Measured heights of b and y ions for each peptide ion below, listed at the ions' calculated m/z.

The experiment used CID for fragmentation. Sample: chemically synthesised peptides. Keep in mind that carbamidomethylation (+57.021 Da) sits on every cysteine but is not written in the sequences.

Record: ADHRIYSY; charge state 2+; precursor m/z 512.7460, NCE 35
> 182.081 90 (y1)
> 187.071 10 (b2)
> 269.113 240 (y2)
> 297.161 20 (b5^2+)
> 324.130 40 (b3)
> 378.693 200 (b6^2+)
> 419.714 999 (y6^2+)
> 422.209 509 (b7^2+)
> 432.177 80 (y3)
> 477.227 80 (y7^2+)
> 480.231 110 (b4)
> 545.261 10 (y4)
> 593.315 170 (b5)
> 701.362 120 (y5)
> 756.379 280 (b6)
> 838.421 50 (y6)
> 843.411 50 (b7)

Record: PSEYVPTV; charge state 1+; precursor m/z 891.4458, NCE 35
> 314.135 90 (b3)
> 316.187 70 (y3)
> 415.255 30 (y4)
> 477.198 260 (b4)
> 576.266 999 (b5)
> 673.319 40 (b6)
> 774.367 60 (b7)

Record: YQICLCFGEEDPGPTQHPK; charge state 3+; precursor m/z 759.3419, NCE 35
> 244.166 20 (y2)
> 292.129 150 (b2)
> 354.195 20 (y6^2+)
> 381.224 10 (y3)
> 405.213 40 (b3)
> 431.233 420 (y8^2+)
> 488.746 20 (y9^2+)
> 565.244 20 (b4)
> 617.789 20 (y11^2+)
> 646.299 30 (y12^2+)
> 678.328 30 (b5)
> 707.383 30 (y6)
> 719.833 40 (y13^2+)
> 764.405 10 (y7)
> 799.849 80 (y14^2+)
> 838.359 10 (b6)
> 856.391 90 (y15^2+)
> 861.458 210 (y8)
> 936.406 390 (y16^2+)
> 976.485 20 (y9)
> 985.427 30 (b7)
> 992.948 999 (y17^2+)
> 1016.930 40 (b17^2+)
> 1056.978 10 (y18^2+)
> 1415.561 80 (b11)

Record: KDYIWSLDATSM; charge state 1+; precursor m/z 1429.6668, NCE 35
> 520.277 40 (b4)
> 637.286 10 (y6)
> 706.356 270 (b5)
> 724.318 20 (y7)
> 793.388 150 (b6)
> 906.472 450 (b7)
> 910.398 150 (y8)
> 1021.499 849 (b8)
> 1023.482 30 (y9)
> 1092.536 609 (b9)
> 1186.545 40 (y10)
> 1193.584 999 (b10)
> 1280.616 589 (b11)
> 1301.572 10 (y11)

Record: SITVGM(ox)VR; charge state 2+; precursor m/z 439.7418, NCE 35
> 175.119 370 (y1)
> 201.123 333 (b2)
> 274.187 148 (y2)
> 302.171 148 (b3)
> 339.684 333 (y6^2+)
> 396.226 37 (y7^2+)
> 401.239 111 (b4)
> 421.223 629 (y3)
> 478.244 444 (y4)
> 577.313 185 (y5)
> 678.360 999 (y6)
> 704.365 222 (b7)

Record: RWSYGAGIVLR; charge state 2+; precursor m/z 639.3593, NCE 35
> 288.203 123 (y2)
> 314.711 68 (y6^2+)
> 325.656 41 (b5^2+)
> 343.188 82 (b2)
> 361.174 27 (b6^2+)
> 387.271 110 (y3)
> 389.685 68 (b7^2+)
> 424.753 41 (y8^2+)
> 430.220 96 (b3)
> 446.227 55 (b8^2+)
> 468.269 14 (y9^2+)
> 495.761 68 (b9^2+)
> 500.355 55 (y4)
> 552.303 55 (b10^2+)
> 557.377 192 (y5)
> 561.309 68 (y10^2+)
> 593.283 205 (b4)
> 628.414 150 (y6)
> 650.305 55 (b5)
> 685.436 287 (y7)
> 721.342 164 (b6)
> 778.363 397 (b7)
> 848.499 260 (y8)
> 891.447 630 (b8)
> 935.531 602 (y9)
> 990.516 807 (b9)
> 1103.600 821 (b10)
> 1121.610 999 (y10)

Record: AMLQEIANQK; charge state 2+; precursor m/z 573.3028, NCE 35
> 203.085 140 (b2)
> 275.171 80 (y2)
> 316.169 140 (b3)
> 389.214 999 (y3)
> 415.722 70 (y7^2+)
> 444.228 140 (b4)
> 460.251 619 (y4)
> 472.264 859 (y8^2+)
> 537.784 90 (y9^2+)
> 686.354 370 (b6)
> 702.378 579 (y6)
> 757.391 709 (b7)
> 830.437 460 (y7)
> 871.434 100 (b8)
> 943.521 310 (y8)
> 999.493 70 (b9)

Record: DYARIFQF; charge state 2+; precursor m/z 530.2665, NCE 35
> 166.086 190 (y1)
> 279.098 140 (b2)
> 294.145 200 (y2)
> 350.135 40 (b3)
> 383.698 40 (b6^2+)
> 391.221 20 (y6^2+)
> 441.213 170 (y3)
> 447.727 999 (b7^2+)
> 472.753 20 (y7^2+)
> 506.236 140 (b4)
> 554.297 70 (y4)
> 619.320 290 (b5)
> 710.398 80 (y5)
> 766.388 470 (b6)
> 781.436 290 (y6)
> 894.447 659 (b7)

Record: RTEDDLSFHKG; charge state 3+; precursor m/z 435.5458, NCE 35
> 129.582 50 (b2^2+)
> 171.100 10 (y3^2+)
> 204.134 60 (y2)
> 244.634 70 (y4^2+)
> 251.616 10 (b4^2+)
> 258.156 50 (b2)
> 288.150 170 (y5^2+)
> 309.130 10 (b5^2+)
> 341.193 150 (y3)
> 344.692 529 (y6^2+)
> 365.672 50 (b6^2+)
> 387.199 80 (b3)
> 402.206 220 (y7^2+)
> 409.188 150 (b7^2+)
> 459.719 30 (y8^2+)
> 488.262 220 (y4)
> 502.226 190 (b4)
> 524.241 400 (y9^2+)
> 551.252 60 (b9^2+)
> 574.765 30 (y10^2+)
> 575.294 480 (y5)
> 615.299 70 (b10^2+)
> 617.253 999 (b5)
> 688.378 20 (y6)
> 730.337 130 (b6)
> 817.369 30 (b7)
> 964.437 20 (b8)

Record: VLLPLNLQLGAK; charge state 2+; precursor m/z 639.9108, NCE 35
> 213.160 160 (b2)
> 275.171 20 (y3)
> 326.244 170 (b3)
> 388.255 20 (y4)
> 477.293 699 (y9^2+)
> 516.314 30 (y5)
> 533.835 689 (y10^2+)
> 536.381 10 (b5)
> 590.377 10 (y11^2+)
> 629.398 20 (y6)
> 743.441 50 (y7)
> 763.508 10 (b7)
> 856.525 20 (y8)
> 953.578 999 (y9)
> 1004.650 10 (b9)
> 1066.662 110 (y10)
> 1132.709 10 (b11)

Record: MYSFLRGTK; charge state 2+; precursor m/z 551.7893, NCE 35
> 295.111 150 (b2)
> 305.182 40 (y3)
> 382.143 80 (b3)
> 404.737 280 (y7^2+)
> 461.283 100 (y4)
> 478.737 10 (b8^2+)
> 486.269 220 (y8^2+)
> 529.212 30 (b4)
> 574.367 130 (y5)
> 721.436 190 (y6)
> 798.397 80 (b6)
> 808.468 999 (y7)
> 855.418 20 (b7)
> 956.466 130 (b8)
> 971.531 140 (y8)

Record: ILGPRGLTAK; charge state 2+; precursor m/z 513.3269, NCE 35
> 147.113 90 (y1)
> 218.150 310 (y2)
> 227.175 40 (b2)
> 269.179 20 (b5^2+)
> 284.197 20 (b3)
> 297.690 30 (b6^2+)
> 319.198 400 (y3)
> 323.206 20 (y6^2+)
> 354.232 100 (b7^2+)
> 381.250 10 (b4)
> 400.243 70 (y8^2+)
> 404.756 260 (b8^2+)
> 432.282 40 (y4)
> 440.274 250 (b9^2+)
> 456.785 100 (y9^2+)
> 489.303 80 (y5)
> 537.351 30 (b5)
> 594.372 330 (b6)
> 645.404 30 (y6)
> 707.456 689 (b7)
> 799.478 70 (y8)
> 808.504 669 (b8)
> 879.541 999 (b9)
> 912.562 20 (y9)

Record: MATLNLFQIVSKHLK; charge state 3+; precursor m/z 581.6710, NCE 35
> 203.085 50 (b2)
> 304.133 20 (b3)
> 397.256 20 (y3)
> 525.351 20 (y4)
> 550.335 70 (y9^2+)
> 606.877 40 (y10^2+)
> 612.383 20 (y5)
> 663.898 130 (y11^2+)
> 711.451 20 (y6)
> 720.440 190 (y12^2+)
> 770.964 999 (y13^2+)
> 798.950 80 (b14^2+)
> 806.483 490 (y14^2+)
> 824.535 10 (y7)

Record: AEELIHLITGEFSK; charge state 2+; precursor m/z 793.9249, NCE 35
> 234.145 20 (y2)
> 330.130 100 (b3)
> 381.213 80 (y3)
> 443.214 180 (b4)
> 510.256 30 (y4)
> 516.280 110 (y9^2+)
> 556.298 80 (b5)
> 567.277 140 (y5)
> 572.822 40 (y10^2+)
> 629.364 100 (y11^2+)
> 668.325 290 (y6)
> 677.356 10 (b12^2+)
> 693.357 400 (b6)
> 720.872 20 (b13^2+)
> 758.406 50 (y13^2+)
> 781.409 360 (y7)
> 806.441 220 (b7)
> 894.493 390 (y8)
> 919.525 210 (b8)
> 1020.572 100 (b9)
> 1031.552 999 (y9)
> 1077.594 20 (b10)
> 1144.636 250 (y10)
> 1206.636 150 (b11)
> 1257.720 40 (y11)
> 1353.705 70 (b12)
> 1386.763 20 (y12)
> 1440.737 40 (b13)